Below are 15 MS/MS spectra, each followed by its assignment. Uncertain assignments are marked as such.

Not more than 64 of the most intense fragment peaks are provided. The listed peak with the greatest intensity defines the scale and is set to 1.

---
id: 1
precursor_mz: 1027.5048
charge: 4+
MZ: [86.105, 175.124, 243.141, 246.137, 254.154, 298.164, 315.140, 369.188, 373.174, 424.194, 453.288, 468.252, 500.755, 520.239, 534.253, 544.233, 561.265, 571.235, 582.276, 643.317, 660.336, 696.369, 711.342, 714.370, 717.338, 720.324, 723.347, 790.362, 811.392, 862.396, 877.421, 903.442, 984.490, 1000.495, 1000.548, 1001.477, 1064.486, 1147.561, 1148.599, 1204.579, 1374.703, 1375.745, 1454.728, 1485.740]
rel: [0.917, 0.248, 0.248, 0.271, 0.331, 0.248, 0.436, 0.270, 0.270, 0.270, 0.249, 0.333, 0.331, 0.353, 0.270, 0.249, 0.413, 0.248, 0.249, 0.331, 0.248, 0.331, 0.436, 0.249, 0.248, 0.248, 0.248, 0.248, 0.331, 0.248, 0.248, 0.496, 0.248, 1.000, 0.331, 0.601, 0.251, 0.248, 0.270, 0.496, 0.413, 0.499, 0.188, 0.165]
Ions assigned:
500.755	y9^2+
544.233	b5-NH3
561.265	b5
643.317	b6-NH3
660.336	b6
903.442	y8
1000.495	y9
1064.486	b9
1147.561	y10
1204.579	y11
1374.703	y13
Ranked matches:
#1 FVNEAVMC[+57.0215]LQEGILATPAEGDIGAVFGLGFPPC[+57.0215]LGGPFR, low, 60%
#2 something unlisted, low, 40%

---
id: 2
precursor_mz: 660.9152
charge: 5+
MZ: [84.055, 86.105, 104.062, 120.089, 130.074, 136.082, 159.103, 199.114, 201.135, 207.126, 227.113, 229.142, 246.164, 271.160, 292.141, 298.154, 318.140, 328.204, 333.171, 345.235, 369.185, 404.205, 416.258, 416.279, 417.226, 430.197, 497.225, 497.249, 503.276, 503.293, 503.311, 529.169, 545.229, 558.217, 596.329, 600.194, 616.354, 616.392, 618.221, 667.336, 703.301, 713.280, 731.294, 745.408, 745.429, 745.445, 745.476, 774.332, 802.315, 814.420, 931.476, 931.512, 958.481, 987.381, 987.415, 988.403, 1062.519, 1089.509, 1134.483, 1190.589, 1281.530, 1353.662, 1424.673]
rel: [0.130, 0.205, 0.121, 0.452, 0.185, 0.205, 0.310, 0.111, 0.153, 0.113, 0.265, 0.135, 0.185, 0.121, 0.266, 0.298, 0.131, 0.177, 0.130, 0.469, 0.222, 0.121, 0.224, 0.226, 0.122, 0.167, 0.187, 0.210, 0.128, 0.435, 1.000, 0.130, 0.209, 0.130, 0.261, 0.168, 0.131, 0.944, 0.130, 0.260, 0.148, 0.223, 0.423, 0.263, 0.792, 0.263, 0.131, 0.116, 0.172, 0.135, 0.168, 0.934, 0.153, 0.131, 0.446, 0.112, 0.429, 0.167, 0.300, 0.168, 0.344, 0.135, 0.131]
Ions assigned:
328.204	y3-NH3
416.258	y4
430.197	b5
503.293	y5
545.229	b6
713.280	b8-H2O
731.294	b8
745.429	y7
774.332	a9
802.315	b9
931.512	y8
987.415	b11
1134.483	b12
1190.589	y10
1281.530	b13
1353.662	y11
1424.673	y12
Ranked matches:
#1 LSGGDDDAAGQFFPEAAQVAYQMWELSAVAR, high, 90%
Stretches of unproven order: L1-D5, D7-A8, G10-Q11, P14-V19, Q22-M23, E25-L26, A28-R31

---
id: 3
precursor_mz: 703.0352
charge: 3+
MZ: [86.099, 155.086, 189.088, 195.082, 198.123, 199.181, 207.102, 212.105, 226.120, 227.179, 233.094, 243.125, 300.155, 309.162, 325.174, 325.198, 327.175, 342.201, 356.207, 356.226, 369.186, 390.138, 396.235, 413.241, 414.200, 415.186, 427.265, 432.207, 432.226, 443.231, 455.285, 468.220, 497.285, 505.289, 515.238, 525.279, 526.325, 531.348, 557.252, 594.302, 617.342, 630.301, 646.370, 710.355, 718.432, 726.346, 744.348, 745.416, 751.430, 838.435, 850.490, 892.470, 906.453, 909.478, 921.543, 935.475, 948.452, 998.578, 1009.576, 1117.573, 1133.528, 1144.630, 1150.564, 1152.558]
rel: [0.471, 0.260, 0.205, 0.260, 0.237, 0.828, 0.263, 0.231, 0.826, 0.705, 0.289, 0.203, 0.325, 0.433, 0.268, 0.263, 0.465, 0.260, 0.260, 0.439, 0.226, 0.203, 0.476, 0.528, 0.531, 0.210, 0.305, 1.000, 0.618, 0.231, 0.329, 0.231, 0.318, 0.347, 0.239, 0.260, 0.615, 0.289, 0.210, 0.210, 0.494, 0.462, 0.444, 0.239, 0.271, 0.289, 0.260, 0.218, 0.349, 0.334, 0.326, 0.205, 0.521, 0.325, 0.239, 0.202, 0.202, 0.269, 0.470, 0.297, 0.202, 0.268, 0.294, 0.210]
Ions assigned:
86.099	imm(L/I)
189.088	y2-H2O
199.181	a2
227.179	b2
300.155	internal-EVA
342.201	internal-IEV
414.200	y5-H2O
432.207	y5
455.285	b4
515.238	y6-H2O
526.325	b5
630.301	y7
726.346	y8-H2O
744.348	y8
751.430	b7
850.490	b8
921.543	b9
Ranked matches:
#1 IIEVAPQVATQNVNPTPGATS, high, 90%
Stretches of unproven order: E3-V4, P6-Q7, T10-V13, P15-T16, P17-S21

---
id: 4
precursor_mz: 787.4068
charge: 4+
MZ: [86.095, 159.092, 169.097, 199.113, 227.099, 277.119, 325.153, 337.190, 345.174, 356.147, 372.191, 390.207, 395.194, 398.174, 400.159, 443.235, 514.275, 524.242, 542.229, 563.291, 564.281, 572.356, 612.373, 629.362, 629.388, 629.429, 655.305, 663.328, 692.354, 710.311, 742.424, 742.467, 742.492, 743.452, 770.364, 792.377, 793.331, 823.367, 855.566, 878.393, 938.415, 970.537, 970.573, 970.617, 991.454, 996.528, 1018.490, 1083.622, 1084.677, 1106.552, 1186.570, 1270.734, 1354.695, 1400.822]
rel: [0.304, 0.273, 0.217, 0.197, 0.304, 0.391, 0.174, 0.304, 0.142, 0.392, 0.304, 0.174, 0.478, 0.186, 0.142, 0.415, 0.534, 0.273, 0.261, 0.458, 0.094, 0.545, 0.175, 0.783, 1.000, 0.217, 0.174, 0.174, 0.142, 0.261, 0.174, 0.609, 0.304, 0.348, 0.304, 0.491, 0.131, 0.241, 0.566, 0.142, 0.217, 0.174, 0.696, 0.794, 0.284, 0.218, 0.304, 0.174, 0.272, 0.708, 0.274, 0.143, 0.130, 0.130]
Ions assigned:
86.095	imm(L/I)
159.092	imm(W)
277.119	b2
337.190	internal-PAPA
356.147	internal-EPE
372.191	b3-H2O
390.207	b3
395.194	internal-PEPA
443.235	b4-H2O
514.275	b5-H2O
524.242	internal-PAPEE
542.229	internal-PEEW
563.291	internal-PEPAPA
572.356	y5
629.362	y6
663.328	b6
742.467	y7
792.377	b7
970.573	y9
1186.570	b11
Ranked matches:
#1 EFLAAMEPEPAPAPAPEEWLDILGNGLLR, high, 90%
Stretches of unproven order: E1-F2, A4-M6, P8-A11, P12-L20, D21-I22, N25-R29

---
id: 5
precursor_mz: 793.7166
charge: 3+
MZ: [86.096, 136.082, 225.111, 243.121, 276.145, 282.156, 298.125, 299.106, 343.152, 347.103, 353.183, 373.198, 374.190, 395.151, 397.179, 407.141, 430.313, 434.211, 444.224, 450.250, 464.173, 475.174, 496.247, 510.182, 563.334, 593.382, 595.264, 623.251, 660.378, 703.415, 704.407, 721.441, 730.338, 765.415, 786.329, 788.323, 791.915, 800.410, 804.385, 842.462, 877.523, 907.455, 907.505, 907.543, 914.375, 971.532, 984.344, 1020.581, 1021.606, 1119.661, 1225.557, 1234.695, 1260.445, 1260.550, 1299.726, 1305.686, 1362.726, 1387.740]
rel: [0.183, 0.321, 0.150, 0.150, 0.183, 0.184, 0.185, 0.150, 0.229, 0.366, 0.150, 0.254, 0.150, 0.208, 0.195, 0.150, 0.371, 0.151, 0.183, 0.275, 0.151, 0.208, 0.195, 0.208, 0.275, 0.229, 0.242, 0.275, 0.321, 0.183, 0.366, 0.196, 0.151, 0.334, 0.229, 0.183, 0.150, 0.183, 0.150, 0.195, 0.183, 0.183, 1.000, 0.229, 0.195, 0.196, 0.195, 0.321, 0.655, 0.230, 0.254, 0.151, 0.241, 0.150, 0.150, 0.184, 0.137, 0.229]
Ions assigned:
86.096	imm(L/I)
347.103	internal-C[+57.0215]DA
623.251	b5
704.407	y6-NH3
907.505	y7
914.375	b7
1020.581	y8
1119.661	y9
1234.695	y10
Ranked matches:
#1 YLC[+57.0215]DAYQC[+57.0215]ADVIWQYGLLK, high, 90%
Stretches of unproven order: Y1-A5, Y6-Q7, C8-A9, W13-K19

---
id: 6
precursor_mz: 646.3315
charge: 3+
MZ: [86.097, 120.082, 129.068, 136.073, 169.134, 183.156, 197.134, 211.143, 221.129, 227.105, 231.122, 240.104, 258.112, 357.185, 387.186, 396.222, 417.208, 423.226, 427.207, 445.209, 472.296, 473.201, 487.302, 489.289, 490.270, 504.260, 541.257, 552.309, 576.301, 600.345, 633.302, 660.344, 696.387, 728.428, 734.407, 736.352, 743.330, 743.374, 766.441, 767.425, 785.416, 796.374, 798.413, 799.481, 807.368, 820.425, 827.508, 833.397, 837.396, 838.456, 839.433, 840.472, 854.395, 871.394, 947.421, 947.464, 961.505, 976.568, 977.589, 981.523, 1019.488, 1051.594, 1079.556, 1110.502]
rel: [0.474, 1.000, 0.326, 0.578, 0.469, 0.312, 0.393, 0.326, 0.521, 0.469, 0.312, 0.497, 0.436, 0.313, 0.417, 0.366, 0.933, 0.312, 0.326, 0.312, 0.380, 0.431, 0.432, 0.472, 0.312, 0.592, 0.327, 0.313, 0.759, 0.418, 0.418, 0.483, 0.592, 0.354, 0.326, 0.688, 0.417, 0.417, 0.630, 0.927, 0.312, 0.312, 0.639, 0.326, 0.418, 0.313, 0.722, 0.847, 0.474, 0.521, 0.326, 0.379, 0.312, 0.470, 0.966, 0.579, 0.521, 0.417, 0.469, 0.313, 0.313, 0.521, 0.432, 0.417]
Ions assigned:
86.097	imm(L/I)
136.073	imm(Y)
417.208	y7^2+
576.301	y5
728.428	b6
736.352	y6
827.508	b7
833.397	y7
947.421	y9
1110.502	y10
Ranked matches:
#1 YPLLIQVYGGPC[+57.0215]SQSVR, high, 90%
Stretches of unproven order: Y1-Q6, S13-R17

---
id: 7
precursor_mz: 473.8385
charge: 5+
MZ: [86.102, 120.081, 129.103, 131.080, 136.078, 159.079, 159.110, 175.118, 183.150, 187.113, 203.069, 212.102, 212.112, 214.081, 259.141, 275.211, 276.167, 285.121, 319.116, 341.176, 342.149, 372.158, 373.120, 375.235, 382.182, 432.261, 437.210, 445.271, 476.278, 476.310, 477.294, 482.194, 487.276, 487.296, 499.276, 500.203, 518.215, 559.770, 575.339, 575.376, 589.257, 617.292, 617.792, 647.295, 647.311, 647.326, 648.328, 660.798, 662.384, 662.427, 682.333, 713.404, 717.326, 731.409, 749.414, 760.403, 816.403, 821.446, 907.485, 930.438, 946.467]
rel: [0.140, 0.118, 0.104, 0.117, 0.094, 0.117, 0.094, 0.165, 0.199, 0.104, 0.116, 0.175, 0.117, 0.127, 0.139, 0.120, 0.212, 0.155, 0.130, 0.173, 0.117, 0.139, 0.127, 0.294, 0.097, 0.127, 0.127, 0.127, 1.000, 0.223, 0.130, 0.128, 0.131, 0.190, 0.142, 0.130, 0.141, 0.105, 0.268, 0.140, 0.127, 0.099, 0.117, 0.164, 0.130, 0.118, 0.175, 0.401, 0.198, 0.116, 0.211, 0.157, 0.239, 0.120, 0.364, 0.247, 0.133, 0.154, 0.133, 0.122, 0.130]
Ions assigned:
131.080	a2
159.079	b2
175.118	y1
212.102	b3-H2O
259.141	y2-NH3
276.167	y2
375.235	y3
476.278	y4
500.203	b7-H2O
518.215	b7
589.257	b8
662.384	y6
717.326	b9
731.409	y7-H2O
749.414	y7
816.403	y18-NH3^2+
907.485	y9
930.438	b12
Ranked matches:
#1 ASASGSGAQVGGPISSGSSASSVTVTR, high, 90%
Stretches of unproven order: A1-S2, A3-G7, V10-G12, P13-S18, S19-A20, S22-V23

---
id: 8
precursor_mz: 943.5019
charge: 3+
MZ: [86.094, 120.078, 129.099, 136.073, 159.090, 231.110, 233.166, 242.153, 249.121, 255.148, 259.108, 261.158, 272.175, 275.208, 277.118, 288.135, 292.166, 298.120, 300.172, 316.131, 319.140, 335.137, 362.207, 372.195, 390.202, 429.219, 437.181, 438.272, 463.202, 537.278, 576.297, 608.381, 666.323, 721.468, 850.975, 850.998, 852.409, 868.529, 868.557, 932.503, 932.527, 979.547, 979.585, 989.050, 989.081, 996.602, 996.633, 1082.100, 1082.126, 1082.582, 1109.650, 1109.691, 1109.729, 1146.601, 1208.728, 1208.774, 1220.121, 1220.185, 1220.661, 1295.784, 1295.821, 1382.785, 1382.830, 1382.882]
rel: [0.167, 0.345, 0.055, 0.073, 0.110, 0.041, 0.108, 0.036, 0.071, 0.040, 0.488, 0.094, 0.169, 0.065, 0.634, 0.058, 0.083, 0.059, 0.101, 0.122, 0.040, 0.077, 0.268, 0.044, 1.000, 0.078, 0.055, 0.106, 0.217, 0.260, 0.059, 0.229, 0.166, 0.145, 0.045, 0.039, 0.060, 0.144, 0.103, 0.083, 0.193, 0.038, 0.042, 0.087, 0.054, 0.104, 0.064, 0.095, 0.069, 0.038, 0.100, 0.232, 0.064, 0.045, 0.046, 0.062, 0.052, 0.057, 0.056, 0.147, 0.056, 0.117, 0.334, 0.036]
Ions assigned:
86.094	imm(L/I)
120.078	imm(F)
136.073	imm(Y)
159.090	imm(W)
233.166	internal-FI-CO
242.153	internal-LQ
249.121	a2
259.108	b2-H2O
261.158	internal-FI
272.175	internal-WI-CO
275.208	y2
277.118	b2
288.135	internal-EW-CO
292.166	internal-YK
298.120	internal-EW-H2O
300.172	internal-WI
316.131	internal-EW
319.140	internal-NGF
335.137	internal-YNG
362.207	a3
372.195	b3-H2O
390.202	b3
438.272	y3
463.202	internal-FEW
537.278	b4
608.381	y5
666.323	b5
721.468	y6
850.975	y15^2+
852.409	b6
868.529	y7
932.503	y16^2+
979.547	y8-NH3
989.050	y17^2+
996.602	y8
1082.100	y18^2+
1109.691	y9
1146.601	y19^2+
1208.728	y10
1220.121	y20^2+
1295.784	y11
1382.785	y12
Ranked matches:
#1 [+42.0106]-SFIFEWIYNGFSSVLQFLGLYKK, very high, 99%
Stretches of unproven order: S1-F2, N9-F11, G19-L20

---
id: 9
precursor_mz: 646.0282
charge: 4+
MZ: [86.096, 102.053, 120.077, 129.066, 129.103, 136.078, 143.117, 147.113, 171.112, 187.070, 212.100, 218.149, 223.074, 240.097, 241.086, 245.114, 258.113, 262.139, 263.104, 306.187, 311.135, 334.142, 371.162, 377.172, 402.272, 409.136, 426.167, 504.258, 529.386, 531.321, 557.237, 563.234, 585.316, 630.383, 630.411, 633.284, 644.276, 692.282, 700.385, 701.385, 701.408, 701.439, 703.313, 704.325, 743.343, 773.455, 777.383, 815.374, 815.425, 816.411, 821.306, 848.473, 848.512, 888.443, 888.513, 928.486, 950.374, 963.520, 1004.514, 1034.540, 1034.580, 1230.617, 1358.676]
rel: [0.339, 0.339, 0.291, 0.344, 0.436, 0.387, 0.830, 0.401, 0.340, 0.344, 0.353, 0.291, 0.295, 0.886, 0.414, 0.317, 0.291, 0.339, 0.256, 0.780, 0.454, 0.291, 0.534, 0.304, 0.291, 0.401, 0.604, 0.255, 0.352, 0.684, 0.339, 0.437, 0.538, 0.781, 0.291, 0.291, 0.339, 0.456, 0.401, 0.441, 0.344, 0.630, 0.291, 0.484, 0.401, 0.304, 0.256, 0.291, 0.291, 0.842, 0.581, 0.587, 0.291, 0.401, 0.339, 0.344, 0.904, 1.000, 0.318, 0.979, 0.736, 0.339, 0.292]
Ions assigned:
129.103	y1-H2O
147.113	y1
171.112	a2
245.114	y2-NH3
262.139	y2
371.162	b4
377.172	y3
563.234	y5
692.282	y6
821.306	y7
950.374	y8
Ranked matches:
#1 PTGDFDSKPSWADQVEEEGEDDK, high, 90%
Stretches of unproven order: P1-D4, F5-V15, G19-E20

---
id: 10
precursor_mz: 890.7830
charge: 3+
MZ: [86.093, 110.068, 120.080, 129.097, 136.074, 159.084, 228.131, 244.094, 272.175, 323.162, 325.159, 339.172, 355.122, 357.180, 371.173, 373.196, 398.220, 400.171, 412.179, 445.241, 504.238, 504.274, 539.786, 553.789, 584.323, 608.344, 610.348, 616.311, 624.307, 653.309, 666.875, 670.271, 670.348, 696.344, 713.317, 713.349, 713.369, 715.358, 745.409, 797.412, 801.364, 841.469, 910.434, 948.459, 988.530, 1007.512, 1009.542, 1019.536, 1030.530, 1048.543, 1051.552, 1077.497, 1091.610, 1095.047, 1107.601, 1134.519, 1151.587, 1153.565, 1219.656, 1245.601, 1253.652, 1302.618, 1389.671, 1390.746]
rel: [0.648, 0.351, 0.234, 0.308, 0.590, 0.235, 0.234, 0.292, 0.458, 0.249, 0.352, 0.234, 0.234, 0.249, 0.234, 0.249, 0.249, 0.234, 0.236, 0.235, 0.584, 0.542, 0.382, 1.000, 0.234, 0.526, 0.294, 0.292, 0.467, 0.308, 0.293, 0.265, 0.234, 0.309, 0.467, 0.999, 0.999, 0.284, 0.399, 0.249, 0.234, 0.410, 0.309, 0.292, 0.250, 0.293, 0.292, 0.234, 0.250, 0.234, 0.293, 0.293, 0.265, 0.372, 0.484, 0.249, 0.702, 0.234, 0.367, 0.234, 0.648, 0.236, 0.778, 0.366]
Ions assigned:
120.080	imm(F)
136.074	imm(Y)
228.131	b2
339.172	b3-H2O
357.180	b3
504.238	b4
670.348	y13^2+
713.349	y7
1019.536	y19^2+
1151.587	y11
Ranked matches:
#1 VQEFEHVNGKYSTPDLIPEGPEGK, high, 90%
Stretches of unproven order: V1-Q2, H6-Y11, S12-T13, P14-I17, P18-K24

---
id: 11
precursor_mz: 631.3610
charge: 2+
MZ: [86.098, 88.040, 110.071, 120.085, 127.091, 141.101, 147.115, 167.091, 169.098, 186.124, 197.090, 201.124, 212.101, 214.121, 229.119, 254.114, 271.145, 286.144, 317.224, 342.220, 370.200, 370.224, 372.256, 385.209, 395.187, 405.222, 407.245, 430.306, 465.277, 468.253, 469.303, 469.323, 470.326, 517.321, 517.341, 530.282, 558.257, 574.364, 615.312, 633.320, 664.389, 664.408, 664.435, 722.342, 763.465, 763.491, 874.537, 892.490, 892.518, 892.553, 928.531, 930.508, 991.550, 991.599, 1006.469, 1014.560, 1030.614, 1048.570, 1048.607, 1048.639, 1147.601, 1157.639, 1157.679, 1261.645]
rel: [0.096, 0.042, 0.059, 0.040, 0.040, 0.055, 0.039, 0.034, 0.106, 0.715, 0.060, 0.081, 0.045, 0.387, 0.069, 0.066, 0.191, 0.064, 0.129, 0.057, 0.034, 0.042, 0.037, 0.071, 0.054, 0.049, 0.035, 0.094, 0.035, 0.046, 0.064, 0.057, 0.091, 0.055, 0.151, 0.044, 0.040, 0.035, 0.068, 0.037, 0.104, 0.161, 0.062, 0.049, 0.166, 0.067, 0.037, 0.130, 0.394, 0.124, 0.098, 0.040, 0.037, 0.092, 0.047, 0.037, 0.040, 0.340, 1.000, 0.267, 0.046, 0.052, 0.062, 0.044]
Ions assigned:
86.098	imm(L/I)
120.085	imm(F)
147.115	y1
186.124	a2
197.090	b2-NH3
201.124	internal-SL
214.121	b2
229.119	internal-VE
254.114	b3-NH3
271.145	b3
286.144	internal-GVE
317.224	y3
430.306	y4
517.341	y5
664.408	y6
763.465	y7
892.518	y8
991.599	y9
1030.614	y10-H2O
1048.607	y10
Ranked matches:
#1 NVGVEVFSLGIK, very high, 99%
Stretches of unproven order: N1-V2, G10-I11

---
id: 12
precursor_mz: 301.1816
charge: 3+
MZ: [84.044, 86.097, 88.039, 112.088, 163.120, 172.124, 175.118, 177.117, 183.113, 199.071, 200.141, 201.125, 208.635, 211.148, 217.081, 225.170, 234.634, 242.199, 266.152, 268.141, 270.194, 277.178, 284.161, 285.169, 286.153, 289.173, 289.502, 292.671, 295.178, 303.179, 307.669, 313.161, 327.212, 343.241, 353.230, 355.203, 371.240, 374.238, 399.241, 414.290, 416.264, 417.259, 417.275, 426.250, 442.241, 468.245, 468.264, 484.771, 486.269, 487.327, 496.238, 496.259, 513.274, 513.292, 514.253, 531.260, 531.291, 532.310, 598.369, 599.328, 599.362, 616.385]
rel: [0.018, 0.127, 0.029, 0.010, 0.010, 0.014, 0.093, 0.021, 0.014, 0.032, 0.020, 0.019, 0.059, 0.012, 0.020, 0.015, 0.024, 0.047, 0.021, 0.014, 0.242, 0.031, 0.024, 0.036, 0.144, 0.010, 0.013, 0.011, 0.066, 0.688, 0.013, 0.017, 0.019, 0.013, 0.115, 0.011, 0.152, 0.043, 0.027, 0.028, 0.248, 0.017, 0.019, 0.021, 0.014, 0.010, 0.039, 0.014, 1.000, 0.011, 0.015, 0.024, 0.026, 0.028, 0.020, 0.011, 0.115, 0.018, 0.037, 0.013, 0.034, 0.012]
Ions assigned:
84.044	imm(Q-NH3)
86.097	imm(L/I)
88.039	imm(D)
112.088	imm(R-NH3)
175.118	y1
177.117	b3-H2O^2+
199.071	internal-TD-H2O
208.635	y3^2+
217.081	internal-TD
234.634	b4-H2O^2+
242.199	a2
266.152	y4^2+
270.194	b2
285.169	y2-H2O
286.153	y2-NH3
295.178	p-H2O^3+
303.179	y2
307.669	y5-H2O^2+
353.230	b3-H2O
355.203	b6-H2O^2+
371.240	b3
399.241	y3-NH3
416.264	y3
468.264	b4-H2O
486.269	b4
531.291	y4
Ranked matches:
#1 RLTDLQR, very high, 98%
Stretches of unproven order: R1-L2

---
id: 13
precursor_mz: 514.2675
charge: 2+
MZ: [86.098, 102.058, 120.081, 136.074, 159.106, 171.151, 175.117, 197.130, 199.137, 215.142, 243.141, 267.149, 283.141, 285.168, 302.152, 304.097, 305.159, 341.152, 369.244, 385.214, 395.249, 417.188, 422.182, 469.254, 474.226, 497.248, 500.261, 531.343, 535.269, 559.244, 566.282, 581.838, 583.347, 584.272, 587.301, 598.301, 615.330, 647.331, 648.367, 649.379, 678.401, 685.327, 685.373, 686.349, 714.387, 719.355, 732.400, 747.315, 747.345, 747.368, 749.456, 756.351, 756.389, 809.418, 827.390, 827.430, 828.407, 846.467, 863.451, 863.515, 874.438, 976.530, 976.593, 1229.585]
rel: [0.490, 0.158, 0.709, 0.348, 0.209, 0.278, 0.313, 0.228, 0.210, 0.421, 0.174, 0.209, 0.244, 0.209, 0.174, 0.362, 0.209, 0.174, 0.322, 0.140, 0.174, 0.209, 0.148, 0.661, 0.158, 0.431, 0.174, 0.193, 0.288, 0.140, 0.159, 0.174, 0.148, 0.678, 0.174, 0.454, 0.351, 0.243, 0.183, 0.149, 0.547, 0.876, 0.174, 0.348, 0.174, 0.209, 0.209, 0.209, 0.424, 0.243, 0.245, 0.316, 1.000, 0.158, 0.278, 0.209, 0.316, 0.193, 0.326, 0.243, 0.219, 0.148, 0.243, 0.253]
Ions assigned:
175.117	y1
598.301	b5
685.327	b6
756.351	b7
756.389	y7
Ranked matches:
#1 DRTPQSAPR, high, 95%
Stretches of unproven order: D1-R2, T3-Q5

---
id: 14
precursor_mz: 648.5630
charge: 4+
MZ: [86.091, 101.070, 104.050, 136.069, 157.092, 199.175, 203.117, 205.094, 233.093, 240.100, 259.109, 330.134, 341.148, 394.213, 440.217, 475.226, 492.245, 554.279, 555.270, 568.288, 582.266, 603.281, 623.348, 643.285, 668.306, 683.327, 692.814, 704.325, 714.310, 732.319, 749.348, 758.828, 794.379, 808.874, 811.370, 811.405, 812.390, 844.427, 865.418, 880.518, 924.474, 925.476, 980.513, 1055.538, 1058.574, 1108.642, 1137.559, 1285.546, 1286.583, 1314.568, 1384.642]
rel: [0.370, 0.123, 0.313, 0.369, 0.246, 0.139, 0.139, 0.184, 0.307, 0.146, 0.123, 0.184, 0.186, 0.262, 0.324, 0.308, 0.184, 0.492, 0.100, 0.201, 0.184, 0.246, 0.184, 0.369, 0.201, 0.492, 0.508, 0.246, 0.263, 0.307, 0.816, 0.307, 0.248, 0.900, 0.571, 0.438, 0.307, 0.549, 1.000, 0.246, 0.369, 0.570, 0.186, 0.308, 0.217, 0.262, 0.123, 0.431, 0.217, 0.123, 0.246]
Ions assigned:
101.070	imm(Q)
104.050	imm(M)
240.100	b2-H2O
341.148	b3-H2O
440.217	b4-H2O
492.245	internal-TVQY
554.279	y4
643.285	y10^2+
683.327	y5
692.814	y11^2+
732.319	b6-NH3
749.348	b6
808.874	y13^2+
811.370	y6
844.427	b7-H2O
865.418	y14^2+
924.474	y7
1285.546	y10
1384.642	y11
Ranked matches:
#1 EQTVQYILTMVDDMLQENHQR, high, 90%
Stretches of unproven order: E1-Y6, T9-M10, D12-M14, N18-R21

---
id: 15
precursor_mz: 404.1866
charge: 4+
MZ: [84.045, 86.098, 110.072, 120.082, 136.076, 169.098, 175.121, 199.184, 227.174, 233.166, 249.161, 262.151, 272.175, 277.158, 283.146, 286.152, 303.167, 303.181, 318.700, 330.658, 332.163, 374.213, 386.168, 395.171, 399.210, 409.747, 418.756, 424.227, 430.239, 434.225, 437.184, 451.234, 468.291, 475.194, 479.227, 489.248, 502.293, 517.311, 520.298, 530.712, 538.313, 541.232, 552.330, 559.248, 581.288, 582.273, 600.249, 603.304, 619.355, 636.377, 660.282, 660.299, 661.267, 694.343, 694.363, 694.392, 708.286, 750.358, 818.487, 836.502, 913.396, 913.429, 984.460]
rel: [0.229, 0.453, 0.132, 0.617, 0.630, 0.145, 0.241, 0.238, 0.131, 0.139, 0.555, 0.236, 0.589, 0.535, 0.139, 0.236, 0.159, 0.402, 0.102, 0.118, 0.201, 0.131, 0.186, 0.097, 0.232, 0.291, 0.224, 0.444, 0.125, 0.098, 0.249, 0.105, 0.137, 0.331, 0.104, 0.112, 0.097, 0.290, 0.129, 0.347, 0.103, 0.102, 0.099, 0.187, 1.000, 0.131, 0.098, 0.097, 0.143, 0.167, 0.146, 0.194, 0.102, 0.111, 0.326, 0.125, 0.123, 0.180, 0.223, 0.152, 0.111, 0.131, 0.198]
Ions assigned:
84.045	imm(E-H2O)
86.098	imm(L/I)
110.072	imm(H)
120.082	imm(F)
136.076	imm(Y)
175.121	y1
249.161	a2
262.151	y2
277.158	b2
386.168	y6-H2O^2+
395.171	y6^2+
399.210	y3
424.227	b3
475.194	y7^2+
530.712	y8-NH3^2+
541.232	y4-H2O
559.248	y4
660.282	y5
Ranked matches:
#1 LYFLQC[+57.0215]ETC[+57.0215]HSR, very high, 99%
Stretches of unproven order: L1-Y2, L4-Q5

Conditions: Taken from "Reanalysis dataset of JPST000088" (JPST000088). The sample under study is from Homo sapiens. Raw data were re-searched with three search engines and a combined score under target-decoy FDR control. Runs are repeated analyses of the same fibroblast line, with no experimental groups. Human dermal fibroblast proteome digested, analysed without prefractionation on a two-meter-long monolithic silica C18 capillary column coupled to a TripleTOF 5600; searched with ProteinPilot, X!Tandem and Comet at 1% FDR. Digestion protease: trypsin. Mass spectrometer used: TripleTOF 5600.